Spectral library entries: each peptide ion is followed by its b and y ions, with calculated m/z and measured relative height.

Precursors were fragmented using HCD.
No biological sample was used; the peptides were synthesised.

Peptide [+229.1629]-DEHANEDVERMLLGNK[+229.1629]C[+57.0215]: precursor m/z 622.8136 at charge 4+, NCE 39
179.05 14% "y1"
306.15 87% "b3^2"
341.67 14% "b4^2"
345.20 41% "b1"
398.69 18% "b5^2"
463.21 5% "b6^2"
474.24 100% "b2"
475.56 8% "b10^3"
519.24 3% "b11^3"
520.73 13% "b7^2"
536.31 13% "y2"
570.26 4% "b8^2"
610.84 8% "y8^2"
611.30 24% "b3"
634.78 3% "b9^2"
650.35 7% "y3"
675.37 6% "y9^2"
682.34 5% "b4"
707.37 27% "y4"
712.83 5% "b10^2"
724.90 21% "y10^2"
778.35 4% "b11^2"
782.41 15% "y11^2"
796.38 2% "b5"
820.45 10% "y5"
834.90 4% "b12^2"
846.93 13% "y12^2"
891.44 2% "b13^2"
903.96 19% "y13^2"
933.54 4% "y6"
939.47 8% "y14^2"
1040.45 2% "b7"
1064.58 3% "y7"

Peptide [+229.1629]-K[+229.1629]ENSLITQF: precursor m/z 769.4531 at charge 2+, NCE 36
166.09 3% "y1"
294.14 3% "y2"
395.19 3% "y3"
459.28 47% "b4^2"
515.82 100% "b5^2"
572.36 61% "b6^2"
587.43 5% "b1"
622.88 29% "b7^2"
686.91 15% "b8^2"
716.47 4% "b2"
830.51 7% "b3"
917.55 18% "b4"
1030.63 30% "b5"
1143.71 16% "b6"
1244.76 5% "b7"

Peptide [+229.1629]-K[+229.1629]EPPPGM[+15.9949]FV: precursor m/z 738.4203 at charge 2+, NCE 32
265.15 17% "y2"
412.19 4% "y3"
455.79 35% "b4^2"
504.32 6% "b5^2"
532.83 45% "b6^2"
566.26 8% "y5"
587.43 20% "b1"
606.35 89% "b7^2"
663.32 19% "y6"
679.88 41% "b8^2"
716.47 100% "b2"
760.37 46% "y7"
813.52 17% "b3"
910.58 2% "b4"
1064.65 8% "b6"
1211.69 4% "b7"

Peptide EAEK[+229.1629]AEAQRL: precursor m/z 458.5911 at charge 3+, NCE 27
132.10 8% "y1"
201.09 17% "b2"
244.15 6% "y4^2"
288.20 7% "y2"
344.19 5% "y6^2"
416.26 10% "y3"
487.30 100% "y4"
522.82 47% "y7^2"
587.34 50% "y8^2"
616.34 59% "y5"
621.84 10% "b9^2"
622.86 11% "y9^2"
687.39 58% "b4"
887.47 6% "b6"

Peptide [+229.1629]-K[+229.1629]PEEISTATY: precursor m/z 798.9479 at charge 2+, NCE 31
182.08 14% "y1"
283.13 26% "y2"
354.17 2% "y3"
528.33 43% "b5^2"
571.84 77% "b6^2"
587.43 51% "b1"
622.37 100% "b7^2"
657.89 98% "b8^2"
708.41 52% "b9^2"
813.52 6% "b3"
942.57 27% "b4"
1010.47 3% "y9"
1055.65 19% "b5"
1142.68 16% "b6"
1243.73 12% "b7"
1314.77 11% "b8"

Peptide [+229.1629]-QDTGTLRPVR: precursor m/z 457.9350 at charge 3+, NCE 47
175.12 100% "y1"
186.12 5% "y3^2"
264.17 2% "y4^2"
274.19 11% "y2"
320.72 4% "y5^2"
358.23 49% "b1"
371.24 88% "y3"
399.75 4% "y7^2"
450.27 33% "y8^2"
473.26 71% "b2"
501.28 3% "b7^2"
507.79 2% "y9^2"
574.30 13% "b3"
631.32 21% "b4"
732.37 8% "b5"
798.49 1% "y7"
845.46 2% "b6"
1014.57 1% "y9"

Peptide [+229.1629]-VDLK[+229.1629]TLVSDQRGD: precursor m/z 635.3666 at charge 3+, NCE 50
134.04 13% "y1"
191.07 15% "y2"
329.24 22% "b1"
347.17 11% "y3"
444.27 92% "b2"
457.81 21% "b4^2"
475.23 100% "y4"
508.33 23% "b5^2"
557.35 14% "b3"
564.87 10% "b6^2"
590.25 2% "y5"
614.41 3% "b7^2"
677.28 4% "y6"
715.44 2% "b9^2"
776.35 4% "y7"
889.44 2% "y8"
990.49 3% "y9"

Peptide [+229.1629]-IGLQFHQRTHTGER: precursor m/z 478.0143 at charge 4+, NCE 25
374.52 50% "y9^3"
400.28 25% "b2"
492.75 75% "y8^2"
513.36 50% "b3"
561.28 100% "y9^2"
634.82 75% "y10^2"
641.42 50% "b4"

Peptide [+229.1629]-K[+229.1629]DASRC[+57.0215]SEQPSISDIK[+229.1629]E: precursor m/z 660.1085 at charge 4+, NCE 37
148.06 11% "y1"
294.22 6% "b1^2"
339.55 2% "b5^3"
351.73 32% "b2^2"
387.25 3% "b3^2"
392.89 2% "b6^3"
430.77 2% "b4^2"
464.92 30% "b8^3"
505.32 93% "y2"
507.60 100% "b9^3"
508.82 5% "b5^2"
539.95 23% "b10^3"
568.96 70% "b11^3"
587.43 3% "b1"
588.83 2% "b6^2"
606.66 7% "b12^3"
618.40 52% "y3"
623.35 5% "y9^2"
632.35 2% "b7^2"
635.67 6% "b13^3"
674.01 17% "b14^3"
687.87 3% "y10^2"
696.87 47% "b8^2"
702.46 12% "b2"
733.43 37% "y4"
760.90 64% "b9^2"
809.42 7% "b10^2"
820.46 85% "y5"
852.94 34% "b11^2"
909.48 4% "b12^2"
933.55 16% "y6"
968.49 2% "y15^2"
1010.51 15% "b14^2"
1020.58 10% "y7"
1117.63 8% "y8"

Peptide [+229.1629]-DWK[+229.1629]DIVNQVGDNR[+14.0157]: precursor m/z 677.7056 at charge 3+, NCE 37
189.13 19% "y1"
303.18 100% "y2"
345.20 21% "b1"
418.20 2% "y3"
444.77 4% "b3^2"
475.23 8% "y4"
502.28 98% "b4^2"
531.28 3% "b2"
558.83 30% "b5^2"
574.29 7% "y5"
608.36 23% "b6^2"
665.38 21% "b7^2"
702.35 5% "y6"
729.41 27% "b8^2"
750.92 6% "y11^2"
778.95 10% "b9^2"
807.46 4% "b10^2"
816.40 14% "y7"
843.96 14% "y12^2"
864.97 35% "b11^2"
915.46 11% "y8"
921.99 2% "b12^2"
1003.56 3% "b4"
1028.55 14% "y9"
1116.65 3% "b5"
1143.58 5% "y10"

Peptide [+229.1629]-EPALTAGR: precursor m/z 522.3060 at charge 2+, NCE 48
175.12 78% "y1"
232.14 13% "y2"
303.18 17% "y3"
343.20 3% "y7^2"
359.21 100% "b1"
404.23 16% "y4"
456.27 20% "b2"
517.31 11% "y5"
527.30 83% "b3"
588.35 11% "y6"
640.39 33% "b4"
685.40 86% "y7"
741.43 11% "b5"
812.47 2% "b6"